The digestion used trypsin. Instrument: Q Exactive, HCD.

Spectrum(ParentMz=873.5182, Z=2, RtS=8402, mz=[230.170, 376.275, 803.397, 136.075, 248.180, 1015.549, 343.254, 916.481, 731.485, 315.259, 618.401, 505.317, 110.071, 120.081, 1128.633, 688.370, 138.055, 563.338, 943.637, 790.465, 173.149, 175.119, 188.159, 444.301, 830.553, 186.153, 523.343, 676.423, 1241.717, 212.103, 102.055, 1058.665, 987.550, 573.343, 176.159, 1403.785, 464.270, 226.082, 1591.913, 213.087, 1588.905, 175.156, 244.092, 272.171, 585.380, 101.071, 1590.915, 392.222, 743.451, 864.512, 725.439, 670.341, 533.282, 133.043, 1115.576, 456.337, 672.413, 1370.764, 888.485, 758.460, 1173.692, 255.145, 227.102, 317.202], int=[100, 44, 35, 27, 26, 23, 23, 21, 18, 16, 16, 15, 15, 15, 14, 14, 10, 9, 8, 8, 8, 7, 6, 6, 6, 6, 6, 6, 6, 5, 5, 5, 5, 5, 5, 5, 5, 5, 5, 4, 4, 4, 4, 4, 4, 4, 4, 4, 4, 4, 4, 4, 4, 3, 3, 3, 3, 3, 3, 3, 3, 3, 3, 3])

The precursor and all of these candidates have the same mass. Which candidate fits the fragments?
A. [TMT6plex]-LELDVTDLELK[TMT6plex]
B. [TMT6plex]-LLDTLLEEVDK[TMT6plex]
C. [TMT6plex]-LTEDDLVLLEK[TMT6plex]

C.

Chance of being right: 99%
Assignments:
y1 376.275
y2 505.317
y3 618.401
y4 731.485
y5 830.553
y6 943.637
y7 1058.665
y8 1173.692
y10 1403.785
b1 343.254
b2 444.301
b3 573.343
b4 688.370
b5 803.397
b6 916.481
b7 1015.549
b8 1128.633
b9 1241.717
b10 1370.764
a1 315.259
a6 888.485
a7 987.550
precursor-H2O^2 864.512
immonium E 102.055
tag ion 230.170